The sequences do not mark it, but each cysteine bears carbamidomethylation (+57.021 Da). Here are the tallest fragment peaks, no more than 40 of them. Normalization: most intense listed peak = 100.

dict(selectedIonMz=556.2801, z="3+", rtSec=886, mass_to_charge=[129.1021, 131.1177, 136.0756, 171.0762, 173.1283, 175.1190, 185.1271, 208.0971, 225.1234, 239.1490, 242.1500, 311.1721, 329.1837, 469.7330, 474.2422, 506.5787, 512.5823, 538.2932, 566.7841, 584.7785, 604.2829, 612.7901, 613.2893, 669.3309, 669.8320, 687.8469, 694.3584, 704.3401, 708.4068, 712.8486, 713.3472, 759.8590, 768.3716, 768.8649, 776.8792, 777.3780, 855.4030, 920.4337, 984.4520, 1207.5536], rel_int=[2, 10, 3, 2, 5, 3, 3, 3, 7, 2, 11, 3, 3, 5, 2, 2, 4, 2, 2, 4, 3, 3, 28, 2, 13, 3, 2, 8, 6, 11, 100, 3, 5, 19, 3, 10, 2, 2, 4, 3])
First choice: LQSIGTENTEENR[Label:13C(6)15N(4)]R[Label:13C(6)15N(4)]
Confidence in the match: almost certain, 99%
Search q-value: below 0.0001
Protein: Fructose-bisphosphate aldolase A (ALDOA, P04075)
Residues: 44-57
Protein's organism: Homo sapiens
Precursor neutral mass: 1665.818 Da
Assignments: y1 at 185.1271 | b2-NH3 at 225.1234 | b2 at 242.1500 | b3-H2O at 311.1721 | b3 at 329.1837 | y7(2+) at 469.7330 | y9(2+) at 584.7785 | y10-H2O(2+) at 604.2829 | y10(2+) at 613.2893 | y11(2+) at 669.8320 | y12-H2O(2+) at 704.3401 | y12(2+) at 713.3472 | y13-H2O(2+) at 768.3716 | y13-NH3(2+) at 768.8649 | y13(2+) at 777.3780 | y10-H2O at 1207.5536

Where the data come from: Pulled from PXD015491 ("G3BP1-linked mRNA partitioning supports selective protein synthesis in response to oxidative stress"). The sample originates from Homo sapiens. Experimental condition: strain: PC-3; material: cells; extract: streptavidin pull-down of APEX-biotinylated proteins; silac mix: light empty-vector APEX control and heavy APEX-G3BP1. Digestion was done with trypsin. The spectra come from Orbitrap Fusion Lumos, and fragmentation was by HCD.